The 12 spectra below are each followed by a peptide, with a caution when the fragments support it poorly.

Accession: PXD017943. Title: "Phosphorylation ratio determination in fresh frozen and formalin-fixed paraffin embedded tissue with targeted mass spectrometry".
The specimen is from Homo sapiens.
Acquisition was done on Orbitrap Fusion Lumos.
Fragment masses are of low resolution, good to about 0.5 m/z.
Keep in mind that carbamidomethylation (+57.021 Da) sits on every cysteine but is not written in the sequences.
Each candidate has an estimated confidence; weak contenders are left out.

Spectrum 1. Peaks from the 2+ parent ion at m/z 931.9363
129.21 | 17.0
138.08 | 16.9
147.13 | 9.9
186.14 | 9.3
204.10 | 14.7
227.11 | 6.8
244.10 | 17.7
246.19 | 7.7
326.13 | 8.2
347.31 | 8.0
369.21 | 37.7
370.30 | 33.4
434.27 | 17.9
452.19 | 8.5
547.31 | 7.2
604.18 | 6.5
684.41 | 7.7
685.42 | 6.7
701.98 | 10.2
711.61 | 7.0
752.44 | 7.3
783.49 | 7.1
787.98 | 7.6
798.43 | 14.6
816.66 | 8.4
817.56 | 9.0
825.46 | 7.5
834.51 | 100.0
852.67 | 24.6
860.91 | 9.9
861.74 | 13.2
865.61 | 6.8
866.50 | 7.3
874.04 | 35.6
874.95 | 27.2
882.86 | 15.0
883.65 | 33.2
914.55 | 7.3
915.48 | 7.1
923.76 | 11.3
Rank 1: DQTTSTT(ph)HINHISTVK 35%; else DQTTS(ph)TTHINHISTVK 20%; else DQTTST(ph)THINHISTVK 20%; else DQT(ph)TSTTHINHISTVK 15%
The peaks do not settle the modification site.
Annotated peaks under the best match:
| m/z | ion |
|---|---|
| 147.13 | y1 +K |
| 246.19 | y2 +V |
| 347.31 | y3 +T |
| 434.27 | y4 +S |
| 547.31 | y5 +I |
| 684.41 | y6 +H |
| 798.43 | y7 +N |
| 244.10 | b2 +DQ |
| 129.21 | y1-H2O |
| 825.46 | y15-H3PO4++ |
| 865.61 | y15-H2O++ |
| 227.11 | b2-NH3 |
| 882.86 | p-H3PO4++ |
| 923.76 | p-NH3++ |

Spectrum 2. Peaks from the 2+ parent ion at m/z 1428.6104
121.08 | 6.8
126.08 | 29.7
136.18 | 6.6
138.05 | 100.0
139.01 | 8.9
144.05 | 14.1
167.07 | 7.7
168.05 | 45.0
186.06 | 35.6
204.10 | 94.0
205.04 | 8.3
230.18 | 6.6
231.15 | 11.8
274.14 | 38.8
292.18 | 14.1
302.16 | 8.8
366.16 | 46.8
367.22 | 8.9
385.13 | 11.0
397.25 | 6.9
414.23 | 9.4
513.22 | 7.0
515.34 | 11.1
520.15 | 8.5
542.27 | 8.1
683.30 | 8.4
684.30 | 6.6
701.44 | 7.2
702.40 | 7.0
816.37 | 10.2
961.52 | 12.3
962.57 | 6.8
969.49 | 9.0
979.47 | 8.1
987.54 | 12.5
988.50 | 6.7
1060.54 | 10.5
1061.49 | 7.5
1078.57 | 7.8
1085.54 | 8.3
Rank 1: not identified

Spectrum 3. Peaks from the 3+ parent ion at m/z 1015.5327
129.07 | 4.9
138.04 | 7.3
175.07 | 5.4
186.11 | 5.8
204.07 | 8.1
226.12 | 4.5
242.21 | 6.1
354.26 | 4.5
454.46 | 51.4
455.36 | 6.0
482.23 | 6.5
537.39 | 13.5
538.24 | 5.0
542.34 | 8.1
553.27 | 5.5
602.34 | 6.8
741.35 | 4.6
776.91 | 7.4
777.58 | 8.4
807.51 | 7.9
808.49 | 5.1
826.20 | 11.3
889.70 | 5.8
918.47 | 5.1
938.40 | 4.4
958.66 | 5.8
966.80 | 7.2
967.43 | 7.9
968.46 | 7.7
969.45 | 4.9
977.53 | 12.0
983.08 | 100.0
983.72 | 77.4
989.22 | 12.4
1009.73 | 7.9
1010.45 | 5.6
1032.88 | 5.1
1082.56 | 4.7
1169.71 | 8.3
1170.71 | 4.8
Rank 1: no confident match

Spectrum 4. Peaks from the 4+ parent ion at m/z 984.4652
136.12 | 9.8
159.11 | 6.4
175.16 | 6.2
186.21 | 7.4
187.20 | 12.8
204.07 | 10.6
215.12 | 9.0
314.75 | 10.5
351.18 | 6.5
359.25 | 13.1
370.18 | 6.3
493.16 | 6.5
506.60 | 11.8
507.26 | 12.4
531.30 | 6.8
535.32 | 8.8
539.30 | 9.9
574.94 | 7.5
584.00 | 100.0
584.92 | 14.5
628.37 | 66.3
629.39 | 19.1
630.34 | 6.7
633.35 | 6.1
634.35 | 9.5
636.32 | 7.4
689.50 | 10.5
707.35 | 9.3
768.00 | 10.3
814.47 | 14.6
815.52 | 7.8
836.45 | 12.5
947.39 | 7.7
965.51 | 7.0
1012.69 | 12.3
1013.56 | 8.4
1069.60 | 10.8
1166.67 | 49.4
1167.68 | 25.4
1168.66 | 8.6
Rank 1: not identified

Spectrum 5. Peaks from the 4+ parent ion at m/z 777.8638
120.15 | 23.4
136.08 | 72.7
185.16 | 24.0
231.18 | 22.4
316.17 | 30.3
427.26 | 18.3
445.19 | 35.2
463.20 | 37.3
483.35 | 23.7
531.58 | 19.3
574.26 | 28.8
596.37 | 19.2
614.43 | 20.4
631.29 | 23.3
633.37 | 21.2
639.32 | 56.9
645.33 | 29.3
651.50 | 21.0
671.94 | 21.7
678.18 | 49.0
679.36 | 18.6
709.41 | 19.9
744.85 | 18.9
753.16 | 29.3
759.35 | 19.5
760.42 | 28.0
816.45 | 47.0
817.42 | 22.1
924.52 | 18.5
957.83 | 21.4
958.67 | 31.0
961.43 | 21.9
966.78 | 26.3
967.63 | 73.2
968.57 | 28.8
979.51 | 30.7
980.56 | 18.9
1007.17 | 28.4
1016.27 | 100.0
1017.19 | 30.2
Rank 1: no confident match

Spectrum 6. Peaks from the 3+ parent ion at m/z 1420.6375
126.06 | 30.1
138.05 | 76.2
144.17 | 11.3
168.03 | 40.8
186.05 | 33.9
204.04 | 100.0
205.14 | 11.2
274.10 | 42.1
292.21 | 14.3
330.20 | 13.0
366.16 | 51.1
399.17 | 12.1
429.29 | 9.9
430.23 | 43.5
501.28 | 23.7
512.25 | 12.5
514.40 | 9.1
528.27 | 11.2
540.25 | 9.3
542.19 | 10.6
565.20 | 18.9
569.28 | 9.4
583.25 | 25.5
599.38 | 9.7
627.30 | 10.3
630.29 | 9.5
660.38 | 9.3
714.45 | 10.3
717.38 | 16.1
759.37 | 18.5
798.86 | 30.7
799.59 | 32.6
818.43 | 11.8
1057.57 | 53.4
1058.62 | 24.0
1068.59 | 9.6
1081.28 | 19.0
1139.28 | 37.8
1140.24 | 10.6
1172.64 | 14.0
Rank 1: unknown

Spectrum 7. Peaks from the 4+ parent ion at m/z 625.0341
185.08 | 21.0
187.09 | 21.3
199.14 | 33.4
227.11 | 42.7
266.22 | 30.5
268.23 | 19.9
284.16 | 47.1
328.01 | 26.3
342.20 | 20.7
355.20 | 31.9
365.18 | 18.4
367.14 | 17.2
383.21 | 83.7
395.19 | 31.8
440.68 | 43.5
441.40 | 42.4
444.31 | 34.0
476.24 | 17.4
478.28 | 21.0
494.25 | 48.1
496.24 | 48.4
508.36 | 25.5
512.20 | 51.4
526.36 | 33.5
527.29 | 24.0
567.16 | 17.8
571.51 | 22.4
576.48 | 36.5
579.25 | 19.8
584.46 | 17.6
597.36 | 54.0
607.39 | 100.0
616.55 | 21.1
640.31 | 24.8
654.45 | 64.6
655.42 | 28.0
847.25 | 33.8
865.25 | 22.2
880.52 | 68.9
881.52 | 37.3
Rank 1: not identified

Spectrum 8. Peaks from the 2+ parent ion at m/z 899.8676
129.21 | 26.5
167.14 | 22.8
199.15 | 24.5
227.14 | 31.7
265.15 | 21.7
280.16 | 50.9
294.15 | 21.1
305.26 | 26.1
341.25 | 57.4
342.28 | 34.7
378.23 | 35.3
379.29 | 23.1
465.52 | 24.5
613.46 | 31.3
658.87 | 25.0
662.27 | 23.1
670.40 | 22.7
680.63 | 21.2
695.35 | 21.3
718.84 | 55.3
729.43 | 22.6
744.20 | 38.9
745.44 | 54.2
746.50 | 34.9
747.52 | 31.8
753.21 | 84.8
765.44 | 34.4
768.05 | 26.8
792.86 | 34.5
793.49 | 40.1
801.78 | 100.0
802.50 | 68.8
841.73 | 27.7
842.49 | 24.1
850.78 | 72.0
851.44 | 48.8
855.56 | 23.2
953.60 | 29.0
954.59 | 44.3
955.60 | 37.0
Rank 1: not identified

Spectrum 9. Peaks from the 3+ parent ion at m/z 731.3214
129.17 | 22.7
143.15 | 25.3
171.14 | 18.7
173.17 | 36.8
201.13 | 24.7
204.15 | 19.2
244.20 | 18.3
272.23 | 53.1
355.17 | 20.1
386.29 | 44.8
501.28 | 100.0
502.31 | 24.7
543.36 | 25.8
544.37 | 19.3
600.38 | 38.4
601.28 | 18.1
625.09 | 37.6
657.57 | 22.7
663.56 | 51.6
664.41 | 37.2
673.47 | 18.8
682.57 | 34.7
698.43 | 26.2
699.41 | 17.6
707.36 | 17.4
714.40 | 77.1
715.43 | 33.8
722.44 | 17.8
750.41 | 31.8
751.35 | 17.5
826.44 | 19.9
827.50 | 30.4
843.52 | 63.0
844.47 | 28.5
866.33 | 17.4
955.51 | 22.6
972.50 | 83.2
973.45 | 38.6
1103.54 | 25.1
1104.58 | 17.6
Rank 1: unassigned

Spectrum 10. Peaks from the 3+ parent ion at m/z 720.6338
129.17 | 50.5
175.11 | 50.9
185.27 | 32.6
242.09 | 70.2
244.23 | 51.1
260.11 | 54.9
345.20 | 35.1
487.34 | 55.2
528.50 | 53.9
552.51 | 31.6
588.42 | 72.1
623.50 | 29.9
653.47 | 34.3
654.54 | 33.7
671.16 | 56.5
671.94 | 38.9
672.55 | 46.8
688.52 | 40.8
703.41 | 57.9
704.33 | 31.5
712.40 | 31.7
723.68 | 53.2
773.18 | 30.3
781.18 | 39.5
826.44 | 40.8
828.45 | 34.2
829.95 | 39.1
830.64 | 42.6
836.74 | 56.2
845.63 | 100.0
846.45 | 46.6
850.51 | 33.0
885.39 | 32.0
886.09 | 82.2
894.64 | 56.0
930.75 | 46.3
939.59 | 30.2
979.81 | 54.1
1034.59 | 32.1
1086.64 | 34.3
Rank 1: DSGLEDGRES(ph)PSFDTPSQR 95%
Modified residues: phosphorylation on S10
Molecular formula: C84H131N26O39P
Annotated peaks:
| m/z | ion |
|---|---|
| 487.34 | y4 |
| 244.23 | y4++ |
| 588.42 | y5 +T |
| 703.41 | y6 +D |
| 850.51 | y7 +F |
| 1034.59 | y9 +PS |
| 829.95 | y14++ |
| 894.64 | y15++ +E |
| 979.81 | y17++ +GL |
| 653.47 | y17+++ |
| 260.11 | b3 +DSG |
| 886.09 | b16++ |
| 242.09 | b3-H2O |
| 175.11 | y1 or a2 |
| 704.33 | y6 isotope |

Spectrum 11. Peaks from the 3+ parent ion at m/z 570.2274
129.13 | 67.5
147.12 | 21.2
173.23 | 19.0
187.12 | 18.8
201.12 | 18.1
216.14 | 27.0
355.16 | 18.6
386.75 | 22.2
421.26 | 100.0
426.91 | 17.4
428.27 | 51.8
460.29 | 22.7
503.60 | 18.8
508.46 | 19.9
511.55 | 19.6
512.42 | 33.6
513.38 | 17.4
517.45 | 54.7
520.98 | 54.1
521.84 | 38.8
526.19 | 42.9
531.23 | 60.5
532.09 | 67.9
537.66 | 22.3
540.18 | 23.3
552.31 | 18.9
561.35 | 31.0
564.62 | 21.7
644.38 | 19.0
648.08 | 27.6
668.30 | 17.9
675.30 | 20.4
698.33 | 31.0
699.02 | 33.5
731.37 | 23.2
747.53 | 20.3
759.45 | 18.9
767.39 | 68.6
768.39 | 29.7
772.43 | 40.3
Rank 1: no peptide assigned

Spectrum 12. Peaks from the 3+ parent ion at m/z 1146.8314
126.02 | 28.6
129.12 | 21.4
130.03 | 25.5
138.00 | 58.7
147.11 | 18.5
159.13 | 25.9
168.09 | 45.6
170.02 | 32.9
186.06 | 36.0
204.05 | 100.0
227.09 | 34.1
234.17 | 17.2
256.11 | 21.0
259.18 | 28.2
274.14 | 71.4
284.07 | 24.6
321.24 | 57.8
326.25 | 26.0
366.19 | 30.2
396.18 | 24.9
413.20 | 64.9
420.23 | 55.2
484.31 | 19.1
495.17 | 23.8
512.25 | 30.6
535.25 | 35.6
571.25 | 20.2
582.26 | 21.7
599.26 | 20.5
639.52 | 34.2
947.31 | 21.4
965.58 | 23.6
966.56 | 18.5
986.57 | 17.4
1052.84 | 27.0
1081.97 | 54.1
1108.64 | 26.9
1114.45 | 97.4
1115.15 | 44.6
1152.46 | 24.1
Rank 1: unidentified